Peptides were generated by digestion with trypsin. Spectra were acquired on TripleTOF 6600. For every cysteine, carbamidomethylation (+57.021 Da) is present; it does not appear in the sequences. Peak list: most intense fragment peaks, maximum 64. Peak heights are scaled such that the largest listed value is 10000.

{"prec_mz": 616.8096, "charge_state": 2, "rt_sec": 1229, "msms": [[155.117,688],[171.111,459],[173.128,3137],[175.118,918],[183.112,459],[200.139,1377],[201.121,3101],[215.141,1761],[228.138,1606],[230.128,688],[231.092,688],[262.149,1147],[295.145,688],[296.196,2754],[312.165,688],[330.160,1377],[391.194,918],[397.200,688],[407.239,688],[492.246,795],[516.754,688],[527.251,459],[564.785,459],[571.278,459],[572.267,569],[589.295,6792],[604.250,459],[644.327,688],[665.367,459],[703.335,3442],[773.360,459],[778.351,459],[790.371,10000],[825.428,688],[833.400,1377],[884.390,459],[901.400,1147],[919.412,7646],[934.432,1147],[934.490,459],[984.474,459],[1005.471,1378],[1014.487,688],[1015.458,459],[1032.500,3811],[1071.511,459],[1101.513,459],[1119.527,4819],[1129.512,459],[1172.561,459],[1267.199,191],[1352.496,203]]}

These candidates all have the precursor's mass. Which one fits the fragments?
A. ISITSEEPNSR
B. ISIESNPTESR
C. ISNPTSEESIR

Answer: B (ISIESNPTESR). In terms of matched b and y ions, the counts are 7 for A, 14 for B and 5 for C.

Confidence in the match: 99%
Peak identities: 175.118 = y1 +R; 262.149 = y2 +S; 391.194 = y3 +E; 492.246 = y4 +T; 589.295 = y5 +P; 295.145 = y5++; 703.335 = y6 +N; 790.371 = y7 +S; 919.412 = y8 +E; 1032.500 = y9 +I; 516.754 = y9++; 1119.527 = y10 +S; 201.121 = b2 +IS; 644.327 = b6; 571.278 = y5-H2O; 572.267 = y5-NH3; 901.400 = y8-H2O; 1014.487 = y9-H2O; 1015.458 = y9-NH3; 1101.513 = y10-H2O; 183.112 = b2-H2O; 296.196 = b3-H2O; 173.128 = a2